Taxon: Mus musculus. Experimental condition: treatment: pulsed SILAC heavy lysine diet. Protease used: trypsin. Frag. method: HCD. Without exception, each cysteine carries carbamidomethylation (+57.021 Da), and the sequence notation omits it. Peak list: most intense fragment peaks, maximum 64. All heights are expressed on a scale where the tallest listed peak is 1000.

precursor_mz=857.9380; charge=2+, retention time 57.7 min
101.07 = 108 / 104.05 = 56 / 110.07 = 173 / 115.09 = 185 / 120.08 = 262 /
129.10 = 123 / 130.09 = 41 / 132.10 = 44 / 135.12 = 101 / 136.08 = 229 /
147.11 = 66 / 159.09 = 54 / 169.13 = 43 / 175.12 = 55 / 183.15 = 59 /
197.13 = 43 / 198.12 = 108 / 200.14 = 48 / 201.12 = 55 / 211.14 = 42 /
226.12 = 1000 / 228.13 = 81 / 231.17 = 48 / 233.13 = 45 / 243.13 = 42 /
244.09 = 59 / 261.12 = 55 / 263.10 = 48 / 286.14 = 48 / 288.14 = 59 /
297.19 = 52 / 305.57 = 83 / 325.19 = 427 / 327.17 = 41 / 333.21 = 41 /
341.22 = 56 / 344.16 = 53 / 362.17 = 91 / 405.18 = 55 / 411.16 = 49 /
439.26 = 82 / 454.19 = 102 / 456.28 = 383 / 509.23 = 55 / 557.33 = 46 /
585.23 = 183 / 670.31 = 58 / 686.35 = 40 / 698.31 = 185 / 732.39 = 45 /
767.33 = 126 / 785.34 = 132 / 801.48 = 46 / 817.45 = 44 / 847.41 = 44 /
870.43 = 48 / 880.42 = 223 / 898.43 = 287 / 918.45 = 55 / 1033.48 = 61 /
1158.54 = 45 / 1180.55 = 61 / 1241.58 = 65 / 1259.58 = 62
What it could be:
1. MQGHMISLPYTPQVL [confident]
Modifications: none
Calculated mass: 1713.8582 Da
Precursor mass error: +1.9 ppm
Intensity explained: 50%
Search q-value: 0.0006
Protein's organism: Mus musculus
Stretches of unproven order: M1-H4, P9-Y10, P12-Q13
What each peak is: 132.10 y1, 231.17 y2, 456.28 y4, 557.33 y5, 817.45 y7, 454.19 b4, 585.23 b5, 698.31 b6, 785.34 b7, 898.43 b8, 1158.54 b10, 1259.58 b11, 341.22 y3-H2O, 439.26 y4-NH3, 767.33 b7-H2O, 880.42 b8-H2O, 1241.58 b11-H2O, 670.31 b12-NH3++, 870.43 a8, 325.19 int(PQV), 327.17 int(TPQ), 344.16 int(PYT-H2O), 362.17 int(PYT), 686.35 int(PYTPQV), 101.07 imm(Q), 104.05 imm(M), 110.07 imm(H), 136.08 imm(Y)